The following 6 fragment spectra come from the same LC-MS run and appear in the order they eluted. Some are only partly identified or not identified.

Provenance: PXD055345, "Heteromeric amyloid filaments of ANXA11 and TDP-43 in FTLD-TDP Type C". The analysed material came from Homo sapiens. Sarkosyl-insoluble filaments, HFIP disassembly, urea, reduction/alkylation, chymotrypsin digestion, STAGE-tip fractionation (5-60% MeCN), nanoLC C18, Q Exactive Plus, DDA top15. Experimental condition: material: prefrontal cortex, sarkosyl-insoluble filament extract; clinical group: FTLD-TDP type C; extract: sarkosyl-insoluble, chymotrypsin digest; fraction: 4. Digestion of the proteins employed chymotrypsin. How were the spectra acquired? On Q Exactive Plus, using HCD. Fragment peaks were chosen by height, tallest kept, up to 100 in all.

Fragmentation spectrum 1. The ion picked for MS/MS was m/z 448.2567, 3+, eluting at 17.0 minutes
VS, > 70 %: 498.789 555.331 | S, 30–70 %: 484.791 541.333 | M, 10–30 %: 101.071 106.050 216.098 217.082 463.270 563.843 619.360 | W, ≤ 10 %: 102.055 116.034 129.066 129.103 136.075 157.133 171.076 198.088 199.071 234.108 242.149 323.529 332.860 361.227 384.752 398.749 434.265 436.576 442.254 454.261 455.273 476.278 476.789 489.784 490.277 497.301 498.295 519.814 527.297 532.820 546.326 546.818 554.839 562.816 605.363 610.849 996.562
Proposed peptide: NRRKAAVEALQS (0.90)
Peak identities: 101.071 (imm Q), 102.055 (imm E), 106.050 (y1), 216.098 (y2-H2O), 217.082 (y2-NH3), 234.108 (y2), 242.149 (internal LQ), 398.749 (b7++), 442.254 (parent-H2O+++), 454.261 (b8-H2O++), 463.270 (b8++), 489.784 (b9-H2O++), 490.277 (b9-NH3++), 498.789 (b9++), 546.326 (b10-H2O++), 546.818 (b10-NH3++), 555.331 (b10++), 610.849 (b11-NH3++), 619.360 (b11++), 996.562 (b9)

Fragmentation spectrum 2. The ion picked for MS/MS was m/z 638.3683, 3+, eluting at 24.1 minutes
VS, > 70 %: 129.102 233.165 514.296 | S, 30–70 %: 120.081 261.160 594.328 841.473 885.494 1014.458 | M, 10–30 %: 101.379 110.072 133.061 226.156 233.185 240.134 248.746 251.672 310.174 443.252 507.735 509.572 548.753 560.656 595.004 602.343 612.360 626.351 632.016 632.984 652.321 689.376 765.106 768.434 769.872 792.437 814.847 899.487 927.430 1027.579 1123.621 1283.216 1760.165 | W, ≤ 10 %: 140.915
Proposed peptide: VREVKASEKPVSPKSGTL via the M+1 peak (0.90)
Peak identities: 120.081 (b2-NH3++), 443.252 (y9++), 514.296 (b9++), 602.343 (y6), 612.360 (b11++), 632.016 (parent-H2O+++), 689.376 (y7), 768.434 (b14++), 885.494 (y9), 899.487 (b8), 1027.579 (b9)

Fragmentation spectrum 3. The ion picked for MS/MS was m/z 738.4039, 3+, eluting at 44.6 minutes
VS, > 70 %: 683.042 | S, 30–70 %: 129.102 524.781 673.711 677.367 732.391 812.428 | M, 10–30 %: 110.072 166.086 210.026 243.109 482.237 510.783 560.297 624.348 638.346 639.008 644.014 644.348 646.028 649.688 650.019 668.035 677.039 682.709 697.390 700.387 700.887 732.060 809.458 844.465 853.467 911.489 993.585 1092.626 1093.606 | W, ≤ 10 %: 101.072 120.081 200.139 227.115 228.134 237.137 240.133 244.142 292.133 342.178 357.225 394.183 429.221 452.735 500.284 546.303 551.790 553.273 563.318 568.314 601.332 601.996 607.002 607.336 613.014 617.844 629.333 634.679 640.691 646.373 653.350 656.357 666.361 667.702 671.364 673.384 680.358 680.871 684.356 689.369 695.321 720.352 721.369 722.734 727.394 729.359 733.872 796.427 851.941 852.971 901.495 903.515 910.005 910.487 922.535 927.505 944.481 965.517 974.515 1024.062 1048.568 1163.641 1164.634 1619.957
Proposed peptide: SRLPKDDVHAKESKINQVF via the M+2 peak (0.70); else SRLPKDDVHAKESKIN[Deamidated]QVF via the M+1 peak (0.25)
Peak identities (first sequence): 101.072 (imm Q), 110.072 (imm H), 120.081 (imm F), 166.086 (y1), 227.115 (b2-NH3), 244.142 (b2), 342.178 (internal NQV), 357.225 (b3), 524.781 (b9++), 551.790 (b10-NH3++), 560.297 (b10++), 624.348 (b11++), 680.358 (b12-NH3++), 697.390 (b6), 700.387 (y12++), 700.887 (y12++ isotope), 732.060 (parent-NH3+++), 732.391 (b13++), 796.427 (b14++), 812.428 (b7), 844.465 (b15-NH3++), 852.971 (b15++), 853.467 (b15++ isotope), 901.495 (b16-NH3++), 910.005 (b16++), 911.489 (b8), 965.517 (b17-NH3++), 1048.568 (b9), 1092.626 (y9), 1163.641 (y10)

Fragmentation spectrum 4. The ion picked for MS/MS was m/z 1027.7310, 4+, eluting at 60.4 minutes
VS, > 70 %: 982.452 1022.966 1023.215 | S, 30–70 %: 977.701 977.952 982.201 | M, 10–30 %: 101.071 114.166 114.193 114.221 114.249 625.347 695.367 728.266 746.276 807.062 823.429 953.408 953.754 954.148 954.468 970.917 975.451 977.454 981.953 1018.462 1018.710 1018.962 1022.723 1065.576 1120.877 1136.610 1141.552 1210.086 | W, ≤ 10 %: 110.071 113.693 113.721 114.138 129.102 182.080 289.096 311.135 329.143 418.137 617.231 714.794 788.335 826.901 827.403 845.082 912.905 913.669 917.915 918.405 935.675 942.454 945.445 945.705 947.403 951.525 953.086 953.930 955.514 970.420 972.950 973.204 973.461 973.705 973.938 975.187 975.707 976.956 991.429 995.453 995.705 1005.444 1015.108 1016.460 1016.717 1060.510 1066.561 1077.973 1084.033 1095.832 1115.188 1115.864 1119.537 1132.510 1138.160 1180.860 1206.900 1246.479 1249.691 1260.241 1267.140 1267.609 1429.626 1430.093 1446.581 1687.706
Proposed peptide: EAQC[Carbamidomethyl]QEPC[Carbamidomethyl]KDTVQIHDITGKDC[Carbamidomethyl]QDIANKGAKQSGLY via the M+2 peak (0.85)
Peak identities: 101.071 (imm Q), 110.071 (imm H), 182.080 (y1), 311.135 (b3-H2O), 329.143 (b3), 418.137 (internal C[Carbamidomethyl]QE), 617.231 (b5), 625.347 (y12++), 695.367 (y6), 714.794 (b12-H2O++), 728.266 (b6-H2O), 746.276 (b6), 807.062 (y22+++), 823.429 (y8), 826.901 (y15++), 827.403 (y15++ isotope), 912.905 (b15++), 951.525 (y9), 953.086 (b24+++), 954.148 (y26+++), 970.420 (b16++), 970.917 (b16++ isotope), 1018.462 (b17-NH3++), 1018.962 (b17-NH3++ isotope), 1022.723 (parent-H2O++++), 1022.966 (parent-NH3++++), 1023.215 (parent-NH3++++ isotope), 1065.576 (y10), 1084.033 (y20++), 1120.877 (y30+++), 1136.610 (y11), 1141.552 (y21++), 1210.086 (y22++), 1246.479 (b10), 1249.691 (y12), 1446.581 (b12)

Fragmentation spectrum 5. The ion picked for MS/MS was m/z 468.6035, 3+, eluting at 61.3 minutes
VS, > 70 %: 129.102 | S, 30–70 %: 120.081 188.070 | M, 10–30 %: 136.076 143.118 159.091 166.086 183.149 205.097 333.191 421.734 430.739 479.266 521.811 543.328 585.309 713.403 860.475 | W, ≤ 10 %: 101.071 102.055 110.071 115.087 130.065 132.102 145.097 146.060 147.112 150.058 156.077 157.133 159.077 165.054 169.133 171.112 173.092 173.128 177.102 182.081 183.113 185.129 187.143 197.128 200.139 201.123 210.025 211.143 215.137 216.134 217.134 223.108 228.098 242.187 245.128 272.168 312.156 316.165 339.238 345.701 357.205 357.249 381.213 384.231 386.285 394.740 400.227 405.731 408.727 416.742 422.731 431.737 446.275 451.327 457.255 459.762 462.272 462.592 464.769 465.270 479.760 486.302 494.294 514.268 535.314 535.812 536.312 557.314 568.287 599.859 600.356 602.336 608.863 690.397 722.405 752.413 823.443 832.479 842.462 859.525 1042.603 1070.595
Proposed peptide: TARQGAKFPIKW via the M+1 peak (0.99)
Peak identities: 101.071 (imm Q), 120.081 (imm F), 145.097 (a2), 159.091 (imm W), 173.092 (b2), 205.097 (y1), 272.168 (y4++), 316.165 (y2-NH3), 333.191 (y2), 339.238 (internal PIK), 345.701 (y5++), 357.205 (b7++), 421.734 (b8-H2O++), 430.739 (b8++), 446.275 (y3), 457.255 (b4), 462.592 (parent-NH3+++), 479.266 (b9++), 514.268 (b5), 535.812 (b10++), 536.312 (b10++ isotope), 543.328 (y4), 557.314 (a6), 568.287 (b6-NH3), 585.309 (b6), 599.859 (b11++), 600.356 (b11++ isotope), 690.397 (y5), 713.403 (b7), 832.479 (a8), 842.462 (b8-H2O), 860.475 (b8)

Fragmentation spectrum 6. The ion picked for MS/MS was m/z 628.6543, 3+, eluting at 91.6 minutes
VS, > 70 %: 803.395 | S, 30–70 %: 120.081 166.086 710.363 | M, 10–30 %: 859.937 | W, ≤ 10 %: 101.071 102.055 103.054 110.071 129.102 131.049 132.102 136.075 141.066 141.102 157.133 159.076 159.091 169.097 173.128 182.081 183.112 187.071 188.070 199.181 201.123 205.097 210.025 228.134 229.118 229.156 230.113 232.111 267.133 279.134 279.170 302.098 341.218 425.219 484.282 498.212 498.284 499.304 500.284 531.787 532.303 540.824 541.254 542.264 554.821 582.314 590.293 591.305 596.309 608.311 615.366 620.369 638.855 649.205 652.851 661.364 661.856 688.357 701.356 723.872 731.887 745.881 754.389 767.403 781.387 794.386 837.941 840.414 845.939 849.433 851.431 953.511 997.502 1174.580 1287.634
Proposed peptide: TSITRARFEELN[Deamidated]ADLF (0.90)
Peak identities: 102.055 (imm E), 120.081 (imm F), 159.076 (internal N[Deamidated]A-CO), 166.086 (y1), 173.128 (internal SI-CO), 183.112 (internal SI-H2O), 187.071 (internal N[Deamidated]A), 201.123 (internal SI), 229.118 (internal LN[Deamidated]), 279.170 (y2), 302.098 (internal N[Deamidated]AD), 531.787 (b9++), 596.309 (b10++), 652.851 (b11++), 701.356 (b12-H2O++), 710.363 (b12++), 745.881 (b13++), 794.386 (b14-H2O++), 803.395 (b14++), 851.431 (b15-NH3++), 859.937 (b15++), 1174.580 (b10-NH3)